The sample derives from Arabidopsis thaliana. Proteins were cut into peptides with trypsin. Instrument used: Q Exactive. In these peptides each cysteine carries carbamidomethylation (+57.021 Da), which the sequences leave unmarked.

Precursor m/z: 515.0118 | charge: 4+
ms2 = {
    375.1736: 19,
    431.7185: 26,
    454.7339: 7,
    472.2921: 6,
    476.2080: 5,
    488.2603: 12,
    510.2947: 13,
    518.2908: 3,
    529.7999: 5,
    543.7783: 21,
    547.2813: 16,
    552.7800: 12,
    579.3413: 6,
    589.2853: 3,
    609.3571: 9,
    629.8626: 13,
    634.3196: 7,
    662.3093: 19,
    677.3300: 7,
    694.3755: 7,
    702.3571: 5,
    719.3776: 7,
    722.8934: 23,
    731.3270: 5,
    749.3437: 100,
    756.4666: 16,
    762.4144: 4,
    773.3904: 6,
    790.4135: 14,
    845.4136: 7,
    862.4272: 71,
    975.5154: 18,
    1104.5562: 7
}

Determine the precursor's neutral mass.
In daltons, 2056.018, from (m/z − 1.00728) × 4.

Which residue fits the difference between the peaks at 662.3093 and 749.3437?
Gap 87.0344: serine (S), residue mass 87.0320.

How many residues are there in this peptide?
It has 17 residues.

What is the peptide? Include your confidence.
FKEISNAYEILSDDEKR
ID confidence: near certain, 99%

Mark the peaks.
749.3437	y6
862.4272	y7
431.7185	y7 2+
543.7783	y9-H2O 2+
375.1736	y6 2+
662.3093	y5
975.5154	y8
547.2813	y4
790.4135	b7
488.2603	y8 2+
552.7800	y9 2+
1104.5562	y9
634.3196	y10 2+
845.4136	y7-NH3
719.3776	b6
773.3904	b7-NH3
702.3571	b6-NH3
731.3270	y6-H2O
762.4144	a7
518.2908	b4

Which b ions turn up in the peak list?
b4, b6 and b7.

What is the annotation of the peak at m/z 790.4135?
The peak at m/z 790.4135 belongs to b7, i.e. the first 7 residues (FKEISNA), charge 1+.

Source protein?
Uncharacterized protein (C24_LOCUS20762, A0A5S9Y0X2), residues 145 to 161 (not unique: other genes encoding it, 5).